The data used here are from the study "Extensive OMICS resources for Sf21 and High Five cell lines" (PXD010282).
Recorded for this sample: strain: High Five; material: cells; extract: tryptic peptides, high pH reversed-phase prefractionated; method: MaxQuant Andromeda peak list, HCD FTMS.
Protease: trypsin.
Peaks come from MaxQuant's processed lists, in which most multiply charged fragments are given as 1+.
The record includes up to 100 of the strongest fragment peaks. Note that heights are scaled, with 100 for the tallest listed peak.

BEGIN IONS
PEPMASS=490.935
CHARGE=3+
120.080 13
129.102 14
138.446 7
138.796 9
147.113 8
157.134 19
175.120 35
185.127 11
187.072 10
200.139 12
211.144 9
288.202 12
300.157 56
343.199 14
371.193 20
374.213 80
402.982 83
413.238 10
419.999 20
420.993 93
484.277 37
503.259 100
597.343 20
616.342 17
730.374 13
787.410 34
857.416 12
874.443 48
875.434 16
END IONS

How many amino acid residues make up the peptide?
14 amino acid residues.

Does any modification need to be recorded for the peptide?
Modifications to report: none.

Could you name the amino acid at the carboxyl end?
Residue: arginine (R).

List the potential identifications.
LADALLSGNLEAQR (99%)

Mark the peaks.
a2 = 157.13 | y1 = 175.12 | b2 = 185.13 | int. AD = 187.07 | b3 = 300.16 | a4 = 343.20 | b4 = 371.19 | y3 = 374.21 | int. DALL = 413.24 | b5 = 484.28 | y4 = 503.26 | y5 = 616.34 | y7 = 787.41 | y8-NH3 = 857.42 | y8 = 874.44

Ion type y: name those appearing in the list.
y1, y3, y4, y5, y7 and y8.

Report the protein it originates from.
Protein DDI1 homolog 2 isoform X3 (LOC113495725, A0A7E5VQ60, Trichoplusia ni), residues 146 to 159.

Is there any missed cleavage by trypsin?
No, none.

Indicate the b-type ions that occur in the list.
b2, b3, b4 and b5.